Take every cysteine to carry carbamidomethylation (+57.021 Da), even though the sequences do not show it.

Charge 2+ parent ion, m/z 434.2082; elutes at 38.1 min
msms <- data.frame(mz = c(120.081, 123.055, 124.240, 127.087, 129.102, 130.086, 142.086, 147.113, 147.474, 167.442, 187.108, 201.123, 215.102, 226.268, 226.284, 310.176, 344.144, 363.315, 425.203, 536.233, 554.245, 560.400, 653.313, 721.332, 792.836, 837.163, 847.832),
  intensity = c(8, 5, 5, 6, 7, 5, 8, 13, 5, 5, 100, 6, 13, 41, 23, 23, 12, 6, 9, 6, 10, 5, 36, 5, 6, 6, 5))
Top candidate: DVVEDYK
Confidence in the match: near certain, 99%
Mods: none
Matched intensity: 62%
Bonds covered: 5 of 6
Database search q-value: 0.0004
Peak labels: y1-18 129.102, y1-17 130.086, y1 147.113, a2 187.108, b2 215.102, y2 310.176, int(VED) 344.144, y3 425.203, y4-18 536.233, y4 554.245, y5 653.313

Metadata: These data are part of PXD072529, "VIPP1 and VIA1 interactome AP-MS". The study covers Synechocystis sp. PCC 6803 and Chlamydomonas reinhardtii. Sample conditions: extract: co-immunoprecipitation eluate, in-gel trypsin digest. The protein sample was treated with trypsin for digestion. Ions fragmented via HCD.